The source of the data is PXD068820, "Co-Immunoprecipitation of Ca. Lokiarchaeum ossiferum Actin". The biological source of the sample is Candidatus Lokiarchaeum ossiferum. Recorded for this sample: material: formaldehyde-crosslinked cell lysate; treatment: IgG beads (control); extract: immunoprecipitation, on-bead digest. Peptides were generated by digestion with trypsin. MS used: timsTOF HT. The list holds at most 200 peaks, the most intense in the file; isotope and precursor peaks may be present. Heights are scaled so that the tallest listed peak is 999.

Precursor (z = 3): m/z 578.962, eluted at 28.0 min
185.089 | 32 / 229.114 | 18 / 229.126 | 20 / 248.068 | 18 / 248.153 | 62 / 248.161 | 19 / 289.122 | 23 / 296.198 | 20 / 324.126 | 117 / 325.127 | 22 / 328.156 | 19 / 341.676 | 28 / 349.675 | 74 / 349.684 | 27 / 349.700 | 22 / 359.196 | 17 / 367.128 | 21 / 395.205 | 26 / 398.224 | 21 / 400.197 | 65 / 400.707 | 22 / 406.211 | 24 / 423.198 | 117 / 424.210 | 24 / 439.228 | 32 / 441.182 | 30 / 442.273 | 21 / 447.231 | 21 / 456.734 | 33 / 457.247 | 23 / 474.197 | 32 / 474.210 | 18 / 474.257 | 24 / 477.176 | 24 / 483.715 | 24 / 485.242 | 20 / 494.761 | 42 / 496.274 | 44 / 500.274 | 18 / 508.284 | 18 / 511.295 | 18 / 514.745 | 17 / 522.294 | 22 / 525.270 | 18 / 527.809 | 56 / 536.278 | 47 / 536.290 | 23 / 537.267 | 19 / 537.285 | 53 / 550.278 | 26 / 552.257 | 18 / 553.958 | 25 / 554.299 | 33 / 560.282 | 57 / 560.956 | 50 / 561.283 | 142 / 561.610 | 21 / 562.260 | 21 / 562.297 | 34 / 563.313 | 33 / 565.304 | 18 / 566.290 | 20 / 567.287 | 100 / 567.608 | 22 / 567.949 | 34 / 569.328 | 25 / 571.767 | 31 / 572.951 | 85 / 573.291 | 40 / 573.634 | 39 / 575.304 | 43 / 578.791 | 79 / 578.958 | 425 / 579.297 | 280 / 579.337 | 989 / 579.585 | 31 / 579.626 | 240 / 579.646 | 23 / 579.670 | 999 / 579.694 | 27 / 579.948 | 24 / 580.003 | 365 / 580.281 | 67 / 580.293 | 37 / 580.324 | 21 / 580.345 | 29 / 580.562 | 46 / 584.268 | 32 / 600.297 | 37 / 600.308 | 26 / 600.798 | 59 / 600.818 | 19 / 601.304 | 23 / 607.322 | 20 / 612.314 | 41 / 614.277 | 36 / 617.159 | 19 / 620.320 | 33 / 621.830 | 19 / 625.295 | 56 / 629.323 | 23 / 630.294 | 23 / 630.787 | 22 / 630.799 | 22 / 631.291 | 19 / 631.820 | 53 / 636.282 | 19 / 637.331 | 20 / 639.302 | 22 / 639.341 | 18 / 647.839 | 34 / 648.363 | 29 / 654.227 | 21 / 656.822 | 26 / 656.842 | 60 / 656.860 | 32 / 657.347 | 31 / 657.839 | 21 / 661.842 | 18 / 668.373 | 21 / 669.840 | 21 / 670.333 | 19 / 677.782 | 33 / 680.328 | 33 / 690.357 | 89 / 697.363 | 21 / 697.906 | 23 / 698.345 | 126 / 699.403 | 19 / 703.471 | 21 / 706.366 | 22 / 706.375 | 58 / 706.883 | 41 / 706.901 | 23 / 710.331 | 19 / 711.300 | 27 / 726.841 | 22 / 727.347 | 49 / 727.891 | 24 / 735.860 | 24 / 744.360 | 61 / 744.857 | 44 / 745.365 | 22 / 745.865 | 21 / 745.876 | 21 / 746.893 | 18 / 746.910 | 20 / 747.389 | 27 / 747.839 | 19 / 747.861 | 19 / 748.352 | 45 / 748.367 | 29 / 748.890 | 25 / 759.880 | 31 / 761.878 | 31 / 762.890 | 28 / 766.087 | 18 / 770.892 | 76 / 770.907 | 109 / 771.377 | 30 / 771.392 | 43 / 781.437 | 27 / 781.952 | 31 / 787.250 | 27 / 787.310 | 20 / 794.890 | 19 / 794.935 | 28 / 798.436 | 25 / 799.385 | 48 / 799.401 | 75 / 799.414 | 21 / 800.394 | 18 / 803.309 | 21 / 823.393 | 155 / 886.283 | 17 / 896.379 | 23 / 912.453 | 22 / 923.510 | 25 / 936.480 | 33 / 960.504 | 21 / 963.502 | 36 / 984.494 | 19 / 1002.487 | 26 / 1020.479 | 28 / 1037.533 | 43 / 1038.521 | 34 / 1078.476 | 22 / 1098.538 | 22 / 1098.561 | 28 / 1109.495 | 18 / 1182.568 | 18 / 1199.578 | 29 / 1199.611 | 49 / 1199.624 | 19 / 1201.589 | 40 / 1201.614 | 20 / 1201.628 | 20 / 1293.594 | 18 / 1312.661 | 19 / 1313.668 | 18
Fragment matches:
248.161,y2
474.257,y4
561.283,y5
698.345,y6
349.675,y6^2
799.401,y7
400.197,y7^2
456.734,y8^2
1098.561,y10
1199.578,y11
600.297,y11^2
1312.661,y12
656.842,y12^2
706.375,y13^2
770.892,y14^2
324.126,b3
423.198,b4
536.278,b5
637.331,b6
823.393,b8
936.480,b9
1037.533,b10
744.360,b14^2
794.890,b15^2
359.196,y3-18
229.114,y4-17^2
680.328,y6-18
1182.568,y11-17
647.839,y12-18^2
697.363,y13-18^2
761.878,y14-18^2
690.357,b7-18
395.205,a4
508.284,a5
572.951,precursor-18^3
578.958,precursor^3
439.228,int LTHS
325.127,b3 isotope
573.291,precursor-18^3 isotope
579.297,precursor^3 isotope
579.626,precursor^3 2nd isotope
657.347,y12^2 isotope
706.883,y13^2 isotope
744.857,b14^2 isotope
745.365,b14^2 2nd isotope
745.865,b14^2 3rd isotope
771.392,y14^2 isotope
1313.668,y12 isotope
Putative IDs:
- GHEVITADLTHSPETK	99%
Formula: C74H119N21O27; Monoisotopic mass: 1733.8584 Da; Observed mass: 1733.864 Da; Order taken from the database: G1-H2, A7-D8, P13-E14